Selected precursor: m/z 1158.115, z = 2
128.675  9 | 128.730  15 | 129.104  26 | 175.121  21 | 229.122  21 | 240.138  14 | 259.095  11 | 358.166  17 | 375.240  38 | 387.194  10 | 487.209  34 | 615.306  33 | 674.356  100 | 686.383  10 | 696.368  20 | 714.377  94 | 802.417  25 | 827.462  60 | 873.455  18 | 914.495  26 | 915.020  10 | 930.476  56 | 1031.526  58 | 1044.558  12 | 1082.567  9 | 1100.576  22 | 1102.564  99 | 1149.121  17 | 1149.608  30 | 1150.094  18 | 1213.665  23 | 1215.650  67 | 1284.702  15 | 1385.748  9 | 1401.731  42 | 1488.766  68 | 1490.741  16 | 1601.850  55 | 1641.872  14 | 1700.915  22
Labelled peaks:
175.121 → y1
375.240 → y3
674.356 → y6
802.417 → y7
873.455 → y8
930.476 → y9
1031.526 → y10
1102.564 → y11
1215.650 → y12
1401.731 → y13
1488.766 → y14
1601.850 → y15
1700.915 → y16
915.020 → y17 2+
229.122 → b2
358.166 → b3
487.209 → b4
615.306 → b5
714.377 → b6
827.462 → b7
914.495 → b8
1100.576 → b9
1213.665 → b10
1284.702 → b11
1385.748 → b12
1641.872 → b15
696.368 → b6-H2O
1082.567 → b9-H2O
686.383 → a6
1149.608 → parent-NH3 2+
259.095 → int(EE)
387.194 → int(EEK)
Ranking:
#1 VEEEKVLSWLATGAQPSDTVR - 99%
Elemental formula: C101H163N27O35 | Matched intensity: 90% | Backbone bonds with an ion: 16 of 20 | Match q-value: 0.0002 | Observed mass: 2314.215 Da

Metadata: Conditions of this sample: material: bacterial cells; medium: meat simulation medium; time: exponential growth phase. Enzyme used for proteolysis: trypsin. Peptides were fragmented with HCD and the spectra were recorded on Q Exactive HF-X.